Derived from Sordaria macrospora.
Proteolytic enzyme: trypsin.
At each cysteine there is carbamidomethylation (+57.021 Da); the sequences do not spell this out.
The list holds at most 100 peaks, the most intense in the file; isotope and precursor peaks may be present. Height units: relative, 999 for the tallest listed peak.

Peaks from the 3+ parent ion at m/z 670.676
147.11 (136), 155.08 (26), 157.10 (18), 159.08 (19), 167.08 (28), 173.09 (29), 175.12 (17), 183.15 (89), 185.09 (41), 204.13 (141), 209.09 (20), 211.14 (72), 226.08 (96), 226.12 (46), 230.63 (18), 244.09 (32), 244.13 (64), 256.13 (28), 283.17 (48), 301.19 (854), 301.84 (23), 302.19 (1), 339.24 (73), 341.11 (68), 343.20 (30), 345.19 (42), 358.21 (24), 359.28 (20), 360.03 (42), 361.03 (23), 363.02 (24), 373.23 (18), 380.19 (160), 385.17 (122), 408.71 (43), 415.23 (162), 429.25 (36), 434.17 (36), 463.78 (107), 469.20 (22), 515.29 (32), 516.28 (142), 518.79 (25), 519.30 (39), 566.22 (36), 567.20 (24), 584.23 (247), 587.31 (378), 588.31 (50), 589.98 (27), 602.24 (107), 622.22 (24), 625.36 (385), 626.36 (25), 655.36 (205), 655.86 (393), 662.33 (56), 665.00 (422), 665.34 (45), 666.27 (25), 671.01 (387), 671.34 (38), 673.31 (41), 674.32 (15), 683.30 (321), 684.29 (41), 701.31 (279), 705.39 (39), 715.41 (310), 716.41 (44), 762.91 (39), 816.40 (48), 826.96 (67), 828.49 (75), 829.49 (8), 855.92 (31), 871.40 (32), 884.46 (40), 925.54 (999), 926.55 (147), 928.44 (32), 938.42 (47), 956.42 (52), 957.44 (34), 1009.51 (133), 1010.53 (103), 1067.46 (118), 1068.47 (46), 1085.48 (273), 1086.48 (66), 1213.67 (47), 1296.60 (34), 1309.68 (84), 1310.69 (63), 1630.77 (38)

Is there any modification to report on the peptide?
None.

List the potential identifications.
  ENDKDVPSAEPLKASGAPGK [0.99]

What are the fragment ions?
925.54 (y10), 301.19 (y3), 665.00 (precursor-17^3+), 587.31 (y7), 683.30 (b6-18), 715.41 (y8), 701.31 (b6), 1085.48 (b10), 584.23 (b5-18), 655.36 (y14^2+), 926.55 (y10 isotope), 516.28 (y6), 204.13 (y2), 147.11 (y1), 385.17 (internal-PSAE), 1067.46 (b10-18), 602.24 (b5), 226.08 (b2-18), 183.15 (internal-PL-28), 828.49 (y9), 339.24 (internal-PLK), 211.14 (internal-PL), 341.11 (b3-18), 1086.48 (b10 isotope), 244.13 (internal-DK), 956.42 (b9), 588.31 (y7 isotope), 283.17 (y3-18), 938.42 (b9-18), 1068.47 (b10-18 isotope), 226.12 (internal-GAP), 665.34 (precursor-17^3+ isotope), 716.41 (y8 isotope), 684.29 (b6-18 isotope), 185.09 (internal-PS), 673.31 (a6), 429.25 (y5), 244.09 (b2), 928.44 (a9), 343.20 (internal-KDV), 167.08 (internal-PS-18), 256.13 (internal-PSA), 155.08 (internal-PG), 518.79 (y11-18^2+), 358.21 (y8^2+), 469.20 (b4-18), 159.08 (internal-SA), 157.10 (internal-PS-28), 674.32 (a6 isotope), 829.49 (y9 isotope), 302.19 (y3 isotope)